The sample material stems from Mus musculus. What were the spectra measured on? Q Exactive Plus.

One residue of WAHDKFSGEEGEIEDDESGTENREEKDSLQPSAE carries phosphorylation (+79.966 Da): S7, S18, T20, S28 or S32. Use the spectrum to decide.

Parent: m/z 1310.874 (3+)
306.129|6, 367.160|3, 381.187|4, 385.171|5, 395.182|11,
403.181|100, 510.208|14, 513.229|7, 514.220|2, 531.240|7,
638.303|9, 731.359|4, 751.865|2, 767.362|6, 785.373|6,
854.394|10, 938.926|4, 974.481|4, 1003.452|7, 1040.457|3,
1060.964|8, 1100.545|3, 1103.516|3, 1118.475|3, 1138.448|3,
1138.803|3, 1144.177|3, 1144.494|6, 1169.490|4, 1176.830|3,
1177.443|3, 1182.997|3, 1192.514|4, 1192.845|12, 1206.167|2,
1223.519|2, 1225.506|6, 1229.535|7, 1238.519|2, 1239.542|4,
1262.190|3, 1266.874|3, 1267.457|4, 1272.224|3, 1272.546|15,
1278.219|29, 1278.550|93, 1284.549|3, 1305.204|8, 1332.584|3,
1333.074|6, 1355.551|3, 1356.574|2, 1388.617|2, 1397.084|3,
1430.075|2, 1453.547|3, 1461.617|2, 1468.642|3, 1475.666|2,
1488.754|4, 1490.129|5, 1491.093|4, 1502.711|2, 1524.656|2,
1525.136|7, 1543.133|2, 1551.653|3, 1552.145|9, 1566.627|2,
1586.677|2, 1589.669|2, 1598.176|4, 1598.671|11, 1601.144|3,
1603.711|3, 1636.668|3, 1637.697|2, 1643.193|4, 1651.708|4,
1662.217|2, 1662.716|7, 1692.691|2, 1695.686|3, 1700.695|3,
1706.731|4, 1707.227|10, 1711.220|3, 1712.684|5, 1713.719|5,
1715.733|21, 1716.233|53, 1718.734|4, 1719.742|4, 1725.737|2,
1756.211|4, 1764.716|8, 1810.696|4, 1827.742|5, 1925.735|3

The site turns out to be S7: WAHDKFS(ph)GEEGEIEDDESGTENREEKDSLQPSAE. What is seen for y18^2 at 1003.452, y19^2 at 1060.964 and y27^2 at 1490.129 fits S7 and does not fit S18. S7, not T20, is consistent with y18^2 at 1003.452, y19^2 at 1060.964 and y27^2 at 1490.129. It is S7, and not S28, that fits y18^2 at 1003.452, y19^2 at 1060.964 and y27^2 at 1490.129.

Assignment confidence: 99%
Explained peaks: 306.129 y3; 403.181 y4; 531.240 y5; 731.359 y7; 974.481 y9; 1103.516 y10; 1502.711 y13; 751.865 y13^2; 938.926 y17^2; 1003.452 y18^2; 1060.964 y19^2; 1118.475 y20^2; 1182.997 y21^2; 1239.542 y22^2; 1332.584 y24^2; 1397.084 y25^2; 1461.617 y26^2; 1490.129 y27^2; 1711.220 y30^2; 395.182 b3; 510.208 b4; 638.303 b5; 785.373 b6; 1138.448 b9; 1267.457 b10; 1453.547 b12; 1566.627 b13; 1695.686 b14; 1810.696 b15; 1925.735 b16; 1543.133 b26^2; 1700.695 b29^2; 1764.716 b30^2; 385.171 y4-H2O; 513.229 y5-H2O; 514.220 y5-NH3; 1524.656 y28-H3PO4^2; 1598.176 y29-H3PO4^2; 1662.217 y30-H3PO4^2; 1719.742 y31-H3PO4^2; 767.362 b6-H2O; 854.394 b7-H3PO4; 1040.457 b9-H3PO4; 1169.490 b10-H3PO4; 1355.551 b12-H3PO4; 1468.642 b13-H3PO4; 1827.742 b16-H3PO4; 1430.075 b25-H3PO4^2; 1551.653 b27-H3PO4^2; 1651.708 b29-H3PO4^2; 1756.211 b30-NH3^2; 1278.219 precursor-H3PO4^3; 1305.204 precursor-NH3^3; 381.187 int(HDK); 1278.550 precursor-H3PO4^3 M+1; 1333.074 y24^2 M+1; 1356.574 b12-H3PO4 M+1; 1525.136 y28-H3PO4^2 M+1; 1552.145 b27-H3PO4^2 M+1; 1598.671 y29-H3PO4^2 M+1; 1662.716 y30-H3PO4^2 M+1